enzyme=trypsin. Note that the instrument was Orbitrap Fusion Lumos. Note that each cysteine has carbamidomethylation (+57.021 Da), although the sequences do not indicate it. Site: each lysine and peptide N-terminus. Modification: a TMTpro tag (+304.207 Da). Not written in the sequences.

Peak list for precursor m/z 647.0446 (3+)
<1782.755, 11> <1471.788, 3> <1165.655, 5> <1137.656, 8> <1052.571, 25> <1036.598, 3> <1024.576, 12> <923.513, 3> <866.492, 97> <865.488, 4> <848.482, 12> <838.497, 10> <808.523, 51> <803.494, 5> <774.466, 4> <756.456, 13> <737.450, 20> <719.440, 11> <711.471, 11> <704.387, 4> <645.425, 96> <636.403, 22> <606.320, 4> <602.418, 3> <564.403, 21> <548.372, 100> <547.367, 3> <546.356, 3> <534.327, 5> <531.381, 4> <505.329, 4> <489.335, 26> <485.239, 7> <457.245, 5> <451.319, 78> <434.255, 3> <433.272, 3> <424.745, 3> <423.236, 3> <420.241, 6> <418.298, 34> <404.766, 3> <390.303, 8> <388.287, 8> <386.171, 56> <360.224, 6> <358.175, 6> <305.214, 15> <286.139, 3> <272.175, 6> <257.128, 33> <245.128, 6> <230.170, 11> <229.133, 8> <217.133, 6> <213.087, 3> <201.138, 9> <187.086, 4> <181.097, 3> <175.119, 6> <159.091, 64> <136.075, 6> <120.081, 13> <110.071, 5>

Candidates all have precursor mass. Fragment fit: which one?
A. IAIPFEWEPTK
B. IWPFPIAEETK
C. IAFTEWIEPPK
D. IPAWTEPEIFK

Choose C, IAFTEWIEPPK.

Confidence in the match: 0.99
Annotated peaks:
120.08	immonium F
159.09	immonium W
305.21	intact tag
390.30	a1
418.30	b1
451.32	y1
489.34	b2
548.37	y2
636.40	b3
645.43	y3
719.44	b4-H2O
737.45	b4
756.46	y4-H2O
774.47	y4
838.50	a5
848.48	b5-H2O
866.49	b5
1024.58	a6
1052.57	b6
1137.66	a7
1165.66	b7